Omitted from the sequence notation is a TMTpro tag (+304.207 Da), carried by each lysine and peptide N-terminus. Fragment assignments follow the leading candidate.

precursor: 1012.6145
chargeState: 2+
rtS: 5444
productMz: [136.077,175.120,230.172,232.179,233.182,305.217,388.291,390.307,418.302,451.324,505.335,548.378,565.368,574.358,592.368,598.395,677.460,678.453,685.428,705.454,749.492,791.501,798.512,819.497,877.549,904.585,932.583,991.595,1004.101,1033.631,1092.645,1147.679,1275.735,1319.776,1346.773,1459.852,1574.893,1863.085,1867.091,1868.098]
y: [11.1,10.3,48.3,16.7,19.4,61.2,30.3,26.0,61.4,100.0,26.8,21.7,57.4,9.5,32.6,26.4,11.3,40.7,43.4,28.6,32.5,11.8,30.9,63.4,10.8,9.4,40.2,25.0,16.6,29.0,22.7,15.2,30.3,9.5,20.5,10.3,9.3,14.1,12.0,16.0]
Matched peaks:
m/z 451.324: y(1)
m/z 819.497: b(5)
m/z 418.302: b(1)
m/z 305.217: intact tag
m/z 565.368: y(2)
m/z 678.453: y(3)
m/z 932.583: b(6)
m/z 592.368: b(3)
m/z 749.492: y(4)
m/z 1275.735: b(9)
m/z 1033.631: b(7)
m/z 705.454: b(4)
m/z 505.335: b(2)
m/z 390.307: a(1)
m/z 991.595: y(6)
m/z 1092.645: y(7)
m/z 1346.773: b(10)
m/z 1004.101: precursor-NH3^2
m/z 1147.679: b(8)
m/z 791.501: a(5)
m/z 677.460: a(4)
m/z 877.549: y(5)
m/z 1459.852: b(11)
m/z 1319.776: y(9)
m/z 574.358: b(3)-H2O
m/z 904.585: a(6)
What it could be:
#1 LSSLNLTNQALNK - 99%
Theoretical neutral mass: 2023.1923 Da
Precursor mass error: +10.9 ppm
Intensity explained: 72%
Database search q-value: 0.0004
Protein: C2 domain-containing protein 5 (C2cd5, Q7TPS5)
Residues: 733-745
Neutral mass: 2023.214 Da

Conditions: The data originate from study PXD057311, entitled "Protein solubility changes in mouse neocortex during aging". organism=Mus musculus. Conditions of this sample: run type: fraction series; material: neocortex; fraction: basic pH fraction 30. Enzymatic digestion was performed using trypsin. Run on Orbitrap Exploris 480, fragmented with HCD.